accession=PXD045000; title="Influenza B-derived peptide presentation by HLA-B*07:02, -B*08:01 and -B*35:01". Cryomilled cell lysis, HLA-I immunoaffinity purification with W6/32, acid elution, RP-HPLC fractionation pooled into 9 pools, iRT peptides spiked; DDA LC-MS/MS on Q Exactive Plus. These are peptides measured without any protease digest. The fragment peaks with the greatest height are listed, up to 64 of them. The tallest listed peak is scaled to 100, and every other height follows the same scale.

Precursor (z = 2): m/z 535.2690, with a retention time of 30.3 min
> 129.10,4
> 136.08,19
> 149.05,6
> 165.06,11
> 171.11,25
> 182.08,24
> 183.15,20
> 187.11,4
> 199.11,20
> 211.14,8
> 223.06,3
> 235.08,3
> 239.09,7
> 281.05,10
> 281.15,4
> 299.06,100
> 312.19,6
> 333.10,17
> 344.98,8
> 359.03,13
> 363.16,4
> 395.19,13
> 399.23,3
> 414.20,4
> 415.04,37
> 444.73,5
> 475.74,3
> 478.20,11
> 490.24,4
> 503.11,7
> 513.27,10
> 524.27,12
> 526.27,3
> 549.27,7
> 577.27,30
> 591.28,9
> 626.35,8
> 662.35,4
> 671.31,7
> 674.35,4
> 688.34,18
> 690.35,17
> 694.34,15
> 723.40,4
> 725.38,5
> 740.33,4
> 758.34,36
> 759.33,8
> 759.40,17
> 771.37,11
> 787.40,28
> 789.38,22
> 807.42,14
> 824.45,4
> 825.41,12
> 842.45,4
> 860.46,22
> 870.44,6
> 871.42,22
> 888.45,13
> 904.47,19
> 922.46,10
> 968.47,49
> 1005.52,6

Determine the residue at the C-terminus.
Y (tyrosine).

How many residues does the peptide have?
It contains 9 residues.

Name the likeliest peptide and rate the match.
TPISM[Oxidation]KDVY
P(correct): 99%

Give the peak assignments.
182.08: y1, 281.15: y2, 524.27: y4, 671.31: y5, 758.34: y6, 871.42: y7, 968.47: y8, 199.11: b2, 312.19: b3, 399.23: b4, 674.35: b6, 789.38: b7, 395.19: b7++, 888.45: b8, 444.73: b8++, 694.34: y6-CH4SO, 740.33: y6-H2O, 807.42: y7-CH4SO, 475.74: y8-H2O++, 725.38: b7-CH4SO, 771.37: b7-H2O, 824.45: b8-CH4SO, 870.44: b8-H2O, 171.11: a2, 860.46: a8, 478.20: internal-SM[Oxidation]KD, 490.24: internal-M[Oxidation]KDV, 688.34: internal-PISM[Oxidation]KD, 136.08: Y immonium

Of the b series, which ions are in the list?
b2, b3, b4, b6, b7 and b8.

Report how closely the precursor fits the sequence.
The calculated value is m/z 535.2654, and the resulting error is +6.8 ppm.